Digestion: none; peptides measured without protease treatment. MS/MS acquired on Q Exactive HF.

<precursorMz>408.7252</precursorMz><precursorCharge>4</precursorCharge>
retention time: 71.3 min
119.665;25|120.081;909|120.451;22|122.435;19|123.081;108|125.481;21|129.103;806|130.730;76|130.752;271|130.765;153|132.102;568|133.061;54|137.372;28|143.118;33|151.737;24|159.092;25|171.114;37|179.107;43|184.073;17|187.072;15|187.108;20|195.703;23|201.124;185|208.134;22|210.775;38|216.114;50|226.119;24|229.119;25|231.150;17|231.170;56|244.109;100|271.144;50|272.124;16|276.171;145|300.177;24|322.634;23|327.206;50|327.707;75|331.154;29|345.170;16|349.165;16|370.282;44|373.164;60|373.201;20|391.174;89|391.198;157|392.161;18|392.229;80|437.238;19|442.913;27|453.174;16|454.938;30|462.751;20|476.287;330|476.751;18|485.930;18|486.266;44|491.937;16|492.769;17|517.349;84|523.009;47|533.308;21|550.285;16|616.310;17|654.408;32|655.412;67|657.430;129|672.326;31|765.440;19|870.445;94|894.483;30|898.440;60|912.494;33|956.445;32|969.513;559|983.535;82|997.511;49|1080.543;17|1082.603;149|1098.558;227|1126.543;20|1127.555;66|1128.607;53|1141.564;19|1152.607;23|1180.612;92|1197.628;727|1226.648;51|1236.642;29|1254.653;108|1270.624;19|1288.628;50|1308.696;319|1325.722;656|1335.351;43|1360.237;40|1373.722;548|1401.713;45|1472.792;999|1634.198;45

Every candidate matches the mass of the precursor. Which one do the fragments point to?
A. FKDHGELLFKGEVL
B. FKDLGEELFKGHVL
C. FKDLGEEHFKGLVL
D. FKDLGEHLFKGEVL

C = FKDLGEEHFKGLVL.

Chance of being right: 99%
Peak assignments: imm(F) = 120.081; y1 = 132.102; y2 = 231.170; b2 = 276.171; b3 = 391.198; b10²⁺ = 616.310; b8 = 956.445; y10 = 1128.607; b11-H2O = 1270.624; b11 = 1288.628; a12 = 1373.722; b12 = 1401.713